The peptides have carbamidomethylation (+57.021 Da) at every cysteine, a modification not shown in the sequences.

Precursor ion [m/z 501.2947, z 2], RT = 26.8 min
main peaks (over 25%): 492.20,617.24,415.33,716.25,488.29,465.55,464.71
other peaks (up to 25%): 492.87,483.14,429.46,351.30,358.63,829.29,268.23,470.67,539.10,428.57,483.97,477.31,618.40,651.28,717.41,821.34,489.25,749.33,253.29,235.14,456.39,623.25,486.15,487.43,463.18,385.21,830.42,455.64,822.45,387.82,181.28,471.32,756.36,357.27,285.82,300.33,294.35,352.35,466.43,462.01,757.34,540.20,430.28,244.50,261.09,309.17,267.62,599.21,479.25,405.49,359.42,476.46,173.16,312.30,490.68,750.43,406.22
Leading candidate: ATLVEHGIR[+6.0201]
Confidence in the match: near certain, 99%
Theoretical neutral mass: 1000.5761 Da
Mass error: -1.3 ppm
Explained intensity: 64%
Bond coverage: 7 of 8
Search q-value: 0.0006
Protein's organism: Mus musculus
Precursor neutral mass: 1000.575 Da
Order not shown by the fragments: G7-I8
Peaks accounted for: 492.20 (prec-H2O²⁺) | 617.24 (y5) | 415.33 (y7²⁺) | 716.25 (y6) | 488.29 (y4) | 465.55 (y8²⁺) | 351.30 (y3) | 358.63 (y6²⁺) | 829.29 (y7) | 268.23 (b3-H2O) | 618.40 (y5 M+1) | 651.28 (b6) | 717.41 (y6 M+1) | 821.34 (b8) | 489.25 (y4 M+1) | 385.21 (b4) | 830.42 (y7 M+1) | 822.45 (b8 M+1) | 352.35 (y3 M+1) | 599.21 (y5-H2O)

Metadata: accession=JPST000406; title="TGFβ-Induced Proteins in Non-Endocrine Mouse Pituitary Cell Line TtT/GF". The sample was sourced from Mus musculus. Experimental condition: strain: TtT/GF; material: cultured cells; silac mix: vehicle (light) and TGFβ (heavy); fraction: fraction 16. The peptides result from digestion with trypsin. Which instrument? LTQ Orbitrap. Fragment tolerance: 0.5 m/z.